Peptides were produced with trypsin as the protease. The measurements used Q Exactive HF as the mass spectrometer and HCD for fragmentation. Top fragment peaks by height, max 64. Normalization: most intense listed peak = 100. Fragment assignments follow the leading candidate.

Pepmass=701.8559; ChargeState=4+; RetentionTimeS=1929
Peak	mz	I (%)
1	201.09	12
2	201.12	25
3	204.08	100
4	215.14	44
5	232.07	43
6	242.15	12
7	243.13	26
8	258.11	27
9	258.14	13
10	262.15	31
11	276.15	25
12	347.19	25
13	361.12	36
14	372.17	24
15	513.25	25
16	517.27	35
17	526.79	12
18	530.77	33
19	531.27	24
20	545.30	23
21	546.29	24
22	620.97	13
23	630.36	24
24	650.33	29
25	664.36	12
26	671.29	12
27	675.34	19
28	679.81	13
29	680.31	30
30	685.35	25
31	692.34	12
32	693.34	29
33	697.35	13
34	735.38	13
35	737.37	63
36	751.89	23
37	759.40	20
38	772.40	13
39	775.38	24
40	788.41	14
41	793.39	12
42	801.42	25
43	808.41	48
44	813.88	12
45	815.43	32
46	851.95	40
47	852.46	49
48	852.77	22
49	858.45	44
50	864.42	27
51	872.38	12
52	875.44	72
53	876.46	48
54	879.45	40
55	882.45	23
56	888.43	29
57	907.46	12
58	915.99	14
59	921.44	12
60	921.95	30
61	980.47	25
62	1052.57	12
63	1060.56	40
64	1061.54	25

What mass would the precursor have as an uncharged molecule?
With 1.00728 as the proton mass, (m/z − 1.00728) × 4 = 2803.394 Da.

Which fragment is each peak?
276.15: y2, 347.19: y3, 546.29: y5, 675.34: y6, 788.41: y7, 875.44: y8, 1060.56: y9, 751.89: y13(2+), 801.42: y14(2+), 851.95: y15(2+), 915.99: y16(2+), 815.43: y21(3+), 858.45: y22(3+), 232.07: b2, 361.12: b3, 258.14: y2-H2O, 693.34: b12-H2O(2+), 864.42: b15-NH3(2+), 204.08: a2, 697.35: p-H2O(4+), 372.17: ELE internal

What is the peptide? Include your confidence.
C[Carbamidomethyl]AELEEELKTVTNNLK[Carbamidomethyl]SLEAQAEK (confidence 90%)

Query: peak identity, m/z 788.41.
mz=788.41; ion=y7; description=the last 7 residues (LEAQAEK), charge 1+

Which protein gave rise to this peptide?
Tropomyosin alpha-1 chain (TPM1, P09493), residues 190 to 213.

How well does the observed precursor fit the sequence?
Theoretical m/z 701.8550; mass error +1.3 ppm.